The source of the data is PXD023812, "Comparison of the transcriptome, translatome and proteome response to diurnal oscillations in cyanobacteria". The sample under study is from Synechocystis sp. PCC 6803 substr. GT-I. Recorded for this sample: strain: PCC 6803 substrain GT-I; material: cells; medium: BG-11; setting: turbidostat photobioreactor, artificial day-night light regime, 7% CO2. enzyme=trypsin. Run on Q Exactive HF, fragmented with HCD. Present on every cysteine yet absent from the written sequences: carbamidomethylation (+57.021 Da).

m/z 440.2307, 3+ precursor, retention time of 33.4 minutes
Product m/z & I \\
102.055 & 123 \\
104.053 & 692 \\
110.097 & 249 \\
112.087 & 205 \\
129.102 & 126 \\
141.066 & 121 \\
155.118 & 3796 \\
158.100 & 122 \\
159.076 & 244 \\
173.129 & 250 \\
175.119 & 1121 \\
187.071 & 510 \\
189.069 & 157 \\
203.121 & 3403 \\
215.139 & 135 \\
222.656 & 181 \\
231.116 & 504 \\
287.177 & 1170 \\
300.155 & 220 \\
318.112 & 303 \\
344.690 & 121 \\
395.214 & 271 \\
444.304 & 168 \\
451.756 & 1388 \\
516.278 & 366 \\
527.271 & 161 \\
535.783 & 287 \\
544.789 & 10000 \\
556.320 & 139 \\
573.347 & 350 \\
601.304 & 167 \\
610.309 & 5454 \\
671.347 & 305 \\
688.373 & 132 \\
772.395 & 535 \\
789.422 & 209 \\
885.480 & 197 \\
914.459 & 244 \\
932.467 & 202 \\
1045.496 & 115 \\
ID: VMGELTDELRR
Estimated probability: 99%
Also possible: none in contention
Modifications: none
Calculated monoisotopic mass: 1317.6711 Da
Source protein: Membrane protein (pilM, P74186)
Residues: 280-290
Organism: Synechocystis sp.
Precursor neutral mass: 1317.670 Da
Annotated peaks:
Imm-E 102.06
Imm-M 104.05
Imm-R-17 112.09
internal GE-28 159.08
y1 175.12
internal GE 187.07
internal MG 189.07
a2 203.12
internal LT 215.14
y3^2 222.66
b2 231.12
y4^2 287.18
internal GEL 300.16
internal MGE 318.11
y5^2 344.69
y6^2 395.21
y3 444.30
y7^2 451.76
y8^2 516.28
y9-18^2 535.78
y9^2 544.79
y4-17 556.32
y4 573.35
y10-18^2 601.30
y10^2 610.31
y5-17 671.35
y5 688.37
y6-17 772.40
y6 789.42
y7-17 885.48